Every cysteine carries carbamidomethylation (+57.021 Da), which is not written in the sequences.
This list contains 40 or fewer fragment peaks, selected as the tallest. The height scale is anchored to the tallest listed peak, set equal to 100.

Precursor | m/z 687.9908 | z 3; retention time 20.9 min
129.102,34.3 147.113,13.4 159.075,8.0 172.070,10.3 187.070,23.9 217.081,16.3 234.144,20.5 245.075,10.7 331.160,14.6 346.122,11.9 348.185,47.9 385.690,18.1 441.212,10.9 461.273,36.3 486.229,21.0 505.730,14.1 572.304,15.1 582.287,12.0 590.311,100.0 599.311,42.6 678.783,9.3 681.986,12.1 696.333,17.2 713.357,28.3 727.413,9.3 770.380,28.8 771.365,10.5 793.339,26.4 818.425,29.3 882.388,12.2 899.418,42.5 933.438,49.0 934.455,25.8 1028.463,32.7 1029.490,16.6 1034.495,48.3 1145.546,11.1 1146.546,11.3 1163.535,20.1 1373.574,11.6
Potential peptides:
1. KQNDINGEETDEVELNSK: near certain
Modifications: none
Calculated mass: 2060.9498 Da
Mass error: +0.4 ppm
Matched intensity: 88%
Cleavages seen: 14 of 17
Protein's organism: Caenorhabditis elegans
Residues whose order the peaks leave open: K1-D4
Fragment ions:
129.102,34.3 [y(1)-H2O] 147.113,13.4 [y(1)] 159.075,8.0 [GE-CO internal] 172.070,10.3 [NG internal] 187.070,23.9 [GE internal] 217.081,16.3 [TD internal] 234.144,20.5 [y(2)] 245.075,10.7 [DE internal] 331.160,14.6 [y(3)-NH3] 346.122,11.9 [ETD internal] 348.185,47.9 [y(3)] 385.690,18.1 [b(7)++] 441.212,10.9 [b(8)-H2O++] 461.273,36.3 [y(4)] 486.229,21.0 [b(4)] 505.730,14.1 [b(9)-H2O++] 572.304,15.1 [y(5)-H2O] 582.287,12.0 [b(5)-NH3] 590.311,100.0 [y(5)] 599.311,42.6 [b(5)] 678.783,9.3 [b(12)-NH3++] 681.986,12.1 [precursor-H2O+++] 696.333,17.2 [b(6)-NH3] 713.357,28.3 [b(6)] 727.413,9.3 [none] 770.380,28.8 [b(7)] 771.365,10.5 [none] 793.339,26.4 [none] 818.425,29.3 [y(7)] 882.388,12.2 [b(8)-NH3] 899.418,42.5 [b(8)] 933.438,49.0 [y(8)] 934.455,25.8 [none] 1028.463,32.7 [b(9)] 1029.490,16.6 [none] 1034.495,48.3 [y(9)] 1145.546,11.1 [none] 1146.546,11.3 [none] 1163.535,20.1 [y(10)] 1373.574,11.6 [b(12)]

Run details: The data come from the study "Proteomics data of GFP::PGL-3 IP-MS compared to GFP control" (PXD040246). Sample source (organism): Caenorhabditis elegans. Experimental condition: material: embryos; treatment: heat stress (26 °C); extract: GFP-Trap immunoprecipitation. Protease: trypsin. Setup: Orbitrap Exploris 480, HCD.